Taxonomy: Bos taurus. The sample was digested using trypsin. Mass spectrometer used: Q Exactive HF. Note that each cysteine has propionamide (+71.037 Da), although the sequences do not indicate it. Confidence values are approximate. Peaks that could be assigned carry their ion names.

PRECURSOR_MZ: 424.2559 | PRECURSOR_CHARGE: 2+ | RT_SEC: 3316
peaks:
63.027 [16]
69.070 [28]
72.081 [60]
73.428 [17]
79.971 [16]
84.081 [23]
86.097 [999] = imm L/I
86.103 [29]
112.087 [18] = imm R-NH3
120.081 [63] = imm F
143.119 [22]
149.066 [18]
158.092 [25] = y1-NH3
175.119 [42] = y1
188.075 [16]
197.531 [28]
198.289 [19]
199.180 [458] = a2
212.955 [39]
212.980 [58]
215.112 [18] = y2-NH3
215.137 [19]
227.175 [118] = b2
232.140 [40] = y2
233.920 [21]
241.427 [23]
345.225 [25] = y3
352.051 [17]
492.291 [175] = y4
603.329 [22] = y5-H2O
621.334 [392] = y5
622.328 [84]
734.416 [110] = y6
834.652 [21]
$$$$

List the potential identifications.
1. ILEFIGR, 0.98

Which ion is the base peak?
The peak at m/z 86.097 is assigned to imm L/I, which represents the immonium ion of leucine or isoleucine.